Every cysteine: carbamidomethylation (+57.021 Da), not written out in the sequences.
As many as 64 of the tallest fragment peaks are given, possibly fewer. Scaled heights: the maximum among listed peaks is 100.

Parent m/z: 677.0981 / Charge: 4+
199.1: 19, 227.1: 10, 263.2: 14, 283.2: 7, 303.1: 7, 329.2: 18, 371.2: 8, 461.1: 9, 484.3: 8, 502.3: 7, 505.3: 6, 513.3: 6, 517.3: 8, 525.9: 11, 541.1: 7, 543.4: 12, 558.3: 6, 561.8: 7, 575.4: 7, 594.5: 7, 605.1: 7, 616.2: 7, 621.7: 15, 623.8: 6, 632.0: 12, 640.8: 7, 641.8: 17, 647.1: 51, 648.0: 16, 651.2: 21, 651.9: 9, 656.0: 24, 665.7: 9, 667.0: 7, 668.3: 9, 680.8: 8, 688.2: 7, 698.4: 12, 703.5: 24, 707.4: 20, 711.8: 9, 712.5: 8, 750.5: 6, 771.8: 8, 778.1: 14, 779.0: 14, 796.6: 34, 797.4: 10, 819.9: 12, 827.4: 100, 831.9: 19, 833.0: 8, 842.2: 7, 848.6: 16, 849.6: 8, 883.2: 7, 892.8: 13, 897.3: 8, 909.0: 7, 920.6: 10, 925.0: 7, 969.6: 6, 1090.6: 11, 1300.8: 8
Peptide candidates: {"LIGSFLHGSMAN(+0.98)ALPMALGAQASHPGR": "strong, 85%"}
Formula: C118H189N35O34S2 | Theoretical neutral mass: 2704.3578 Da | Mass error: +2.0 ppm | Intensity explained: 47% | Residues the ladder does not order: G3-S4, F5-H7, G8-S9, N12-A13, P15-H24, P25-R27
Explained peaks:
  827.4 y25(3+)
  647.1 y13(2+)
  796.6 y16(2+)
  703.5 y14(2+)
  651.2 b13(2+)
  707.4 b14(2+)
  831.9 y17(2+)
  199.1 a2
  329.2 y3
  641.8 b13-H2O(2+)
  698.4 b14-H2O(2+)
  227.1 b2
  371.2 b4
  897.3 y18(2+)
  1300.8 b13
  969.6 y20(2+)
  750.5 b7-H2O

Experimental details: Sample from Cutibacterium granulosum DSM 20700. For digestion, trypsin was used. Spectra were acquired by CID fragmentation; the instrument was Orbitrap Fusion Lumos. Fragment masses are of low resolution, good to about 0.5 m/z.